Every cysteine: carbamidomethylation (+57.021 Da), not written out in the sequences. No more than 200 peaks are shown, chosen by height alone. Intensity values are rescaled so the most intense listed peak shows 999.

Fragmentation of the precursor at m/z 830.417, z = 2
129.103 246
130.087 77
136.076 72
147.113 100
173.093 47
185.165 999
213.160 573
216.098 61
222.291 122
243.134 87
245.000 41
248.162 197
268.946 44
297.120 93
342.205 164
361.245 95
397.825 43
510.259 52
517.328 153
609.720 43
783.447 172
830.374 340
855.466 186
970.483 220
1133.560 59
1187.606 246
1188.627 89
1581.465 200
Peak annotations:
| m/z | ion |
|---|---|
| 129.103 | y1-H2O |
| 130.087 | y1-NH3 |
| 136.076 | Y immonium |
| 147.113 | y1 |
| 185.165 | a2 |
| 213.160 | b2 |
| 243.134 | internal LE |
| 248.162 | y2 |
| 342.205 | b3 |
| 361.245 | y3 |
| 510.259 | b5-NH3 |
| 517.328 | y5 |
| 855.466 | y9 |
| 970.483 | y10 |
| 1133.560 | y11 |
Best match: VLEANYDGGSHGVLTK [0.99]
Chemical formula: C72H114N20O25; Share of listed intensity explained: 68%; Bond coverage: 9 of 15; Source protein: Catalase-peroxidase (katG, A0A8S8ZXI8); Residues: 597-612

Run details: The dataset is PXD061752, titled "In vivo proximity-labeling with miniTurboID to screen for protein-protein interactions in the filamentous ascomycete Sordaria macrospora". Species of origin: Sordaria macrospora. Sample conditions: material: mycelium, biotin affinity-enriched proteins; medium: Biomalt maize medium. Proteolysis: trypsin. Analysis was carried out on Q Exactive HF. These are deconvoluted peaks, so an ion of higher charge, the precursor included, can appear at its 1+ m/z.